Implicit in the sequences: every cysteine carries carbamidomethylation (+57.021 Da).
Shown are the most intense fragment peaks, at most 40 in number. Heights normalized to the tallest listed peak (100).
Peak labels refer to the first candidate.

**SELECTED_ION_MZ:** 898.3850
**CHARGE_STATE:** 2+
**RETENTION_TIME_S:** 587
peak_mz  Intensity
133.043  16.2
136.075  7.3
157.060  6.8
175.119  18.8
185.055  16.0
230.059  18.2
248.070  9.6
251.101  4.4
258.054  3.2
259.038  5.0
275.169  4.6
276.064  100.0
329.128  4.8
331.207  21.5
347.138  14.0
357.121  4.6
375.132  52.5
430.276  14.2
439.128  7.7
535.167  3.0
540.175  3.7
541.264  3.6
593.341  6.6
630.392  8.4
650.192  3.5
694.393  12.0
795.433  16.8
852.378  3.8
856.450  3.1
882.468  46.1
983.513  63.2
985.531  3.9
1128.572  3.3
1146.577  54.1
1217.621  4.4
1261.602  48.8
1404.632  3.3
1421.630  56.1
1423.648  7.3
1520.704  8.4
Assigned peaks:
m/z 133.04: a1
m/z 136.08: immonium Y
m/z 175.12: y1
m/z 248.07: a2
m/z 258.05: b2-H2O
m/z 276.06: b2
m/z 331.21: y3
m/z 347.14: a3
m/z 357.12: b3-H2O
m/z 375.13: b3
m/z 430.28: y4
m/z 439.13: int CDY
m/z 535.17: b4
m/z 540.18: int CDYT
m/z 593.34: y5
m/z 650.19: b5
m/z 694.39: y6
m/z 795.43: y7
m/z 882.47: y8
m/z 983.51: y9
m/z 1128.57: y10-H2O
m/z 1146.58: y10
m/z 1261.60: y11
m/z 1421.63: y12
m/z 1520.70: y13
Likeliest peptide: CDVCDYTSTTYVGVR
Probability: 99%
Theoretical neutral mass: 1794.7553 Da
Precursor mass error: +0.1 ppm
Intensity explained: 86%
Bond coverage: 12 of 14
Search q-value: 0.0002

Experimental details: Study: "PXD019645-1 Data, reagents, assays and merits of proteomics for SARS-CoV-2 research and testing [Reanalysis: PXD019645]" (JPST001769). Digestion: trypsin. Spectra were acquired on Orbitrap Fusion Lumos.